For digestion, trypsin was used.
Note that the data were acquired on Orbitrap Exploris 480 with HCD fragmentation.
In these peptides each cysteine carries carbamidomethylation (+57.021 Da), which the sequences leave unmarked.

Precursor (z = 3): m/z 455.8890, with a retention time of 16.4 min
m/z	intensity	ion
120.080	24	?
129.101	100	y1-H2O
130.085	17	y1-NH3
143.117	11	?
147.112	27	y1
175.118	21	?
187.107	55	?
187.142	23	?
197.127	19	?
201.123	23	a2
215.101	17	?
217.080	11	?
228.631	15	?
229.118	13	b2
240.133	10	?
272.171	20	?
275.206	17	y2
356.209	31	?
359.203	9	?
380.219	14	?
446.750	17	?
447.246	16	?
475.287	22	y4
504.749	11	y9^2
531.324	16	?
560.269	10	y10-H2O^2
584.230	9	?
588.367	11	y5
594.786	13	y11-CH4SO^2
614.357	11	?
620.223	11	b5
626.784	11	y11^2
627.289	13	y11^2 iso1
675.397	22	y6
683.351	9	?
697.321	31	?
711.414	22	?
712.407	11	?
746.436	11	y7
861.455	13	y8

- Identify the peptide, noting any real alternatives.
  LDEM(ox)DASLAEKK - 0.99

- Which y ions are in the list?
  y1, y2, y4, y5, y6, y7, y8, y9 and y11.

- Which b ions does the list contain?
  b2 and b5.

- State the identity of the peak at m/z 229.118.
  Identity of m/z 229.118: b2 - the first 2 residues (LD), charge 1+.

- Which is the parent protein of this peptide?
  ABC transporter domain-containing protein (abcf-2, G5EFG4), residues 194 to 205; number of other genes with the same peptide: 1.